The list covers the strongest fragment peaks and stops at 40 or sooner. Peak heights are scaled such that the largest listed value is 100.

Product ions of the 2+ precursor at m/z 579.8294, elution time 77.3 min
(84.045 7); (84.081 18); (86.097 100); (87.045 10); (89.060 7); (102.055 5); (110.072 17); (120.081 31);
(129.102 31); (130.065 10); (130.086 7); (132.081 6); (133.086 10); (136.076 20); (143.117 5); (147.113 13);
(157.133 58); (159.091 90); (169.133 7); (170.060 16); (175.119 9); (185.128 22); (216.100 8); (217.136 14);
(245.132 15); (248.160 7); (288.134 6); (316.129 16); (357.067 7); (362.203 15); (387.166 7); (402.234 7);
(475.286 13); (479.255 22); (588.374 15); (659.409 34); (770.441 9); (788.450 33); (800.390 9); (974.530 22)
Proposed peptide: ALWEALLNTK (99%)
Elemental formula: C54H87N13O15 | Precursor mass error: -0.2 ppm | Intensity explained: 73% | Bonds covered: 8 of 9 | Protein match: Sec1 family domain-containing protein 2 (SCFD2, Q8WU76) | Species: Homo sapiens | Neutral mass: 1157.644 Da | Order taken from the database: A1-L2
Fragment assignments:
84.045  imm(E-H2O)
84.081  imm(K-NH3)
86.097  imm(L/I)
102.055  imm(E)
129.102  y1-H2O
130.086  y1-NH3
147.113  y1
157.133  a2
159.091  imm(W)
185.128  b2
248.160  y2
288.134  int WE-CO
316.129  int WE
362.203  y3
387.166  int WEA
475.286  y4
479.255  y8-NH3^2
588.374  y5
659.409  y6
770.441  y7-H2O
788.450  y7
974.530  y8

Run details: Species sampled: Homo sapiens. Sample conditions: strain: HEK293; material: cell lysate; extract: GFP-Trap affinity pull-down. Digest: trypsin. Data were collected with HCD fragmentation on Q Exactive HF-X.